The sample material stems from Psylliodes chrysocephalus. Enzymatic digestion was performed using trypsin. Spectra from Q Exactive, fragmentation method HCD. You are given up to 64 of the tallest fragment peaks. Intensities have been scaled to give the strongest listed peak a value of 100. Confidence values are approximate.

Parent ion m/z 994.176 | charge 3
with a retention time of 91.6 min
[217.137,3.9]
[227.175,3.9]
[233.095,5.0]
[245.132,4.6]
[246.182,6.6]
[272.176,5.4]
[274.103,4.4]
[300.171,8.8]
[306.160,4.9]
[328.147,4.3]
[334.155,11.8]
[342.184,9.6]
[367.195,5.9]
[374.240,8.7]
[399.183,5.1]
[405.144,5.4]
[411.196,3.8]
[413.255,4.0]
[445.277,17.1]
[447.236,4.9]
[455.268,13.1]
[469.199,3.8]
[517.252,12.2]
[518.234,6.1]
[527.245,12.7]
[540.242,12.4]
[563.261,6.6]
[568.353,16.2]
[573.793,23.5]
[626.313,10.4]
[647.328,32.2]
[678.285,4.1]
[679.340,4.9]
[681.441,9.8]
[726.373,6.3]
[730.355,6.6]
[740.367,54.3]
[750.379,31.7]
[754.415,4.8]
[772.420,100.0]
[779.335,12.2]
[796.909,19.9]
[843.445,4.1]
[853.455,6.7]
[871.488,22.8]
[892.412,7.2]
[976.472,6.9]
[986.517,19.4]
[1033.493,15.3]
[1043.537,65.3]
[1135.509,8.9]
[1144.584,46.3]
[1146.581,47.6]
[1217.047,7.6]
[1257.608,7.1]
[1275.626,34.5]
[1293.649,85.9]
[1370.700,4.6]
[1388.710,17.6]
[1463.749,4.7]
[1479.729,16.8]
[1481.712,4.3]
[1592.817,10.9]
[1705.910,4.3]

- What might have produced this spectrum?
  APGGQEPLPEGLFWLLMTGDVPTEAQVK
Probability: 90%
Other possibilities: PAGGQEPLPEGLFWLLMTGDVPTEAQVK, 10%

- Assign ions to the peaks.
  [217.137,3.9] [int. LM-CO]
[227.175,3.9] [int. LL]
[233.095,5.0] [int. MT]
[245.132,4.6] [int. LM]
[246.182,6.6] [y2]
[272.176,5.4] [int. WL-CO]
[274.103,4.4] [int. TGD]
[300.171,8.8] [int. WL]
[306.160,4.9] [int. FW-CO]
[328.147,4.3] [?]
[334.155,11.8] [int. FW]
[342.184,9.6] [?]
[367.195,5.9] [?]
[374.240,8.7] [y3]
[399.183,5.1] [?]
[405.144,5.4] [int. MTGD]
[411.196,3.8] [b5]
[413.255,4.0] [int. WLL]
[445.277,17.1] [y4]
[447.236,4.9] [int. LFW]
[455.268,13.1] [?]
[469.199,3.8] [?]
[517.252,12.2] [?]
[518.234,6.1] [?]
[527.245,12.7] [int. PTEAQ]
[540.242,12.4] [b6]
[563.261,6.6] [?]
[568.353,16.2] [?]
[573.793,23.5] [?]
[626.313,10.4] [int. PTEAQV]
[647.328,32.2] [?]
[678.285,4.1] [?]
[679.340,4.9] [?]
[681.441,9.8] [?]
[726.373,6.3] [?]
[730.355,6.6] [int. PEGLFW]
[740.367,54.3] [?]
[750.379,31.7] [b8]
[754.415,4.8] [y7-H2O]
[772.420,100.0] [y7]
[779.335,12.2] [?]
[796.909,19.9] [?]
[843.445,4.1] [?]
[853.455,6.7] [?]
[871.488,22.8] [y8]
[892.412,7.2] [?]
[976.472,6.9] [b10]
[986.517,19.4] [y9]
[1033.493,15.3] [b11]
[1043.537,65.3] [y10]
[1135.509,8.9] [?]
[1144.584,46.3] [y11]
[1146.581,47.6] [b12]
[1217.047,7.6] [?]
[1257.608,7.1] [y12-H2O]
[1275.626,34.5] [y12]
[1293.649,85.9] [b13]
[1370.700,4.6] [y13-H2O]
[1388.710,17.6] [y13]
[1463.749,4.7] [?]
[1479.729,16.8] [b14]
[1481.712,4.3] [?]
[1592.817,10.9] [b15]
[1705.910,4.3] [b16]

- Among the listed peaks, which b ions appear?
  b5, b6, b8, b10, b11, b12, b13, b14, b15 and b16.

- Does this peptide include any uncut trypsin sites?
  No missed cleavages.

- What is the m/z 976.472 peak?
  The peak at m/z 976.472 is b10: the first 10 residues (APGGQEPLPE), charge 1+.